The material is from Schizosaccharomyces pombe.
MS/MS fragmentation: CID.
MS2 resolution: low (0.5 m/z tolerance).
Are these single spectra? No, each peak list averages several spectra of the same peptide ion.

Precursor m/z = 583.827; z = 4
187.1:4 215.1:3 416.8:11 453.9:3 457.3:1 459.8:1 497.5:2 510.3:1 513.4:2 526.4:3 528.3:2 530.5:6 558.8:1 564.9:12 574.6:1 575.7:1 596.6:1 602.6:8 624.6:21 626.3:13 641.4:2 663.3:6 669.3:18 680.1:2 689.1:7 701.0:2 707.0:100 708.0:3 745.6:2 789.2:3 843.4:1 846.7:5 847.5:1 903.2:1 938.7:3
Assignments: a2 = 187.1; b2 = 215.1; y11+++ = 416.8; y14+++ = 526.4; y15+++ = 564.9; y16+++ = 602.6; y11++ = 624.6; y17+++ = 626.3; b6 = 641.4; y18+++ = 669.3; y12-H2O++ = 680.1; y12++ = 689.1; y19+++ = 707.0; y14++ = 789.2; y15++ = 846.7
Proposed peptide: TLLEAIDSIEPPARPTDKPLR
Est. probability: 99%
Modified residues: none
Molecular formula: C103H174N28O33
Monoisotopic mass: 2331.2798 Da
Explained intensity: 84%
Backbone bonds with an ion: 8 of 20